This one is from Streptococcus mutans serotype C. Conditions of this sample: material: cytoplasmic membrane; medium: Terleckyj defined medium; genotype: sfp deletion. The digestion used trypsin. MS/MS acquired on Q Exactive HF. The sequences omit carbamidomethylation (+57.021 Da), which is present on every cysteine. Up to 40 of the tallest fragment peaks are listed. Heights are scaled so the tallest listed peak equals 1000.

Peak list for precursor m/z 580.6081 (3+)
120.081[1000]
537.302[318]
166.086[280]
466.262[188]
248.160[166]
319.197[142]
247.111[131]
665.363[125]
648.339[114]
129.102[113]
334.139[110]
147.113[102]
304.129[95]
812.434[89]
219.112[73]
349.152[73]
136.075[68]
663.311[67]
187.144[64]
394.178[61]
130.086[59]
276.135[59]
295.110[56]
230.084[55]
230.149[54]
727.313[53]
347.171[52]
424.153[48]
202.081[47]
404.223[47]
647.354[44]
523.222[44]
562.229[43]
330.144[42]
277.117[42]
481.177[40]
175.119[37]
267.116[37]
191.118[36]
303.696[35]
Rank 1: VM[Oxidation]FEGFSNFQAFATK
Confidence in the match: 0.99
Mods: oxidation on M2 | Theoretical neutral mass: 1738.8025 Da | Error: -0.0 ppm | Explained intensity: 83% | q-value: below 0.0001 | Neutral mass: 1738.802 Da
Ions assigned:
- immonium F, 120.08
- y5, 537.30
- y4, 466.26
- y2, 248.16
- y3, 319.20
- b2, 247.11
- y6, 665.36
- y6-17, 648.34
- y1-18, 129.10
- internal FEG, 334.14
- y1, 147.11
- y7, 812.43
- internal AF, 219.11
- internal FSN, 349.15
- b6-64, 663.31
- b3, 394.18
- y1-17, 130.09
- internal FQ, 276.14
- internal M[Oxidation]F, 295.11
- y2-18, 230.15
- b6, 727.31
- internal FQA, 347.17
- internal M[Oxidation]FE, 424.15
- internal SN, 202.08
- y6-18, 647.35
- b4, 523.22
- b5-18, 562.23
- internal FE, 277.12
- internal M[Oxidation]FEG, 481.18
- internal M[Oxidation]F-28, 267.12
- internal AF-28, 191.12